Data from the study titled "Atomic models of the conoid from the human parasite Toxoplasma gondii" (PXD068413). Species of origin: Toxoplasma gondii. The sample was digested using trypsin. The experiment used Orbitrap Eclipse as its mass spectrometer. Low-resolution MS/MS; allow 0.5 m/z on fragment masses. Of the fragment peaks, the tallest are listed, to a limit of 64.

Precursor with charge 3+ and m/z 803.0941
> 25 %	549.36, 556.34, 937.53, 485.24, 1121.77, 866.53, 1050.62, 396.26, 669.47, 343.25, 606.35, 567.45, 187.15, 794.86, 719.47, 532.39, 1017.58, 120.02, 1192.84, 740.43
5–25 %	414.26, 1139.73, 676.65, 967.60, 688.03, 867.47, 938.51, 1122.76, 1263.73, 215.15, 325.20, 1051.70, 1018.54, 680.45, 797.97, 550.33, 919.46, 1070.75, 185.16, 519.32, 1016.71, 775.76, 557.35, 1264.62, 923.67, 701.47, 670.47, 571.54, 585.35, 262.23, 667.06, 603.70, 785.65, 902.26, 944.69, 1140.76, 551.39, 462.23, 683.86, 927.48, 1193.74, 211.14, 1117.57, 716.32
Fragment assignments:
* 567.45 = y5
* 680.45 = y6
* 967.60 = y9
* 1139.73 = y11
* 669.47 = y13(2+)
* 923.67 = b10
* 1070.75 = b11
* 585.35 = b12(2+)
* 1117.57 = b23(2+)
* 676.65 = b14-H2O(2+)
* 185.16 = a2
* 120.02 = immonium F
* 1140.76 = y11 13C
Candidate: DPSPALSPSAFVVTASSLLPHSAR
Chance of being right: 90%
Mass error: +2.6 ppm; Backbone bonds with an ion: 8 of 23; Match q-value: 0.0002; Observed mass: 2406.260 Da; Stretches of unproven order: D1-A10, T14-A15, S16-L18, P20-A23